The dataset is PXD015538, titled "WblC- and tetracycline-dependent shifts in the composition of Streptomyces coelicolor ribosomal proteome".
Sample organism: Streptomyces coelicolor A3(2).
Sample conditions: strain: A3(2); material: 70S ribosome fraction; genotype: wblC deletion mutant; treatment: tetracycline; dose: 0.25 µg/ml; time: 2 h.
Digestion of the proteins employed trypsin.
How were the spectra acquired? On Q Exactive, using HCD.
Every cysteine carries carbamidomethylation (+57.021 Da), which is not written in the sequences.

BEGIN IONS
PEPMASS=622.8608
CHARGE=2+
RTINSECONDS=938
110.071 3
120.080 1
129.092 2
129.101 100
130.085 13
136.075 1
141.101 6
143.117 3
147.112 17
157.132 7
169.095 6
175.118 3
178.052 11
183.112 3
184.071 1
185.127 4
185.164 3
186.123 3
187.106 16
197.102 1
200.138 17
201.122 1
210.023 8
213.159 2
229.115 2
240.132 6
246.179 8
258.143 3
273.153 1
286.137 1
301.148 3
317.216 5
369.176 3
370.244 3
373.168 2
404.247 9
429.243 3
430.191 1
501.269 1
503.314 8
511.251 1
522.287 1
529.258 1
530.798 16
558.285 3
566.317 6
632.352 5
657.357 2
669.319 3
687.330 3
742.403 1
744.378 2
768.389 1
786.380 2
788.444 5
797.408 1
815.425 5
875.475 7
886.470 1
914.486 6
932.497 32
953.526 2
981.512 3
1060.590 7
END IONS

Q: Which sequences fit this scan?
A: IAKGSGVEVSAVK - secure

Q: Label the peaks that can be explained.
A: 129.101 y1-H2O | 932.497 y10 | 147.112 y1 | 530.798 y11 2+ | 130.085 y1-NH3 | 404.247 y4 | 503.314 y5 | 246.179 y2 | 157.132 a2 | 1060.590 y11 | 875.475 y9 | 914.486 y10-H2O | 566.317 y12 2+ | 240.132 internal VSA-H2O | 788.444 y8 | 632.352 y6 | 317.216 y3 | 185.127 b2 | 370.244 b4 | 301.148 internal GSGV | 258.143 internal VSA | 373.168 internal SGVE | 286.137 internal GVE | 522.287 y11-NH3 2+ | 273.153 internal KGS | 742.403 b8

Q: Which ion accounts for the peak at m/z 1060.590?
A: m/z 1060.590 corresponds to y11, i.e. the last 11 residues (KGSGVEVSAVK), charge 1+.

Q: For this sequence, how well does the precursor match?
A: Using the theoretical m/z of 622.8641, one obtains an error of -5.3 ppm.

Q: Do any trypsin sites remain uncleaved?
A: 1 skipped, after K3.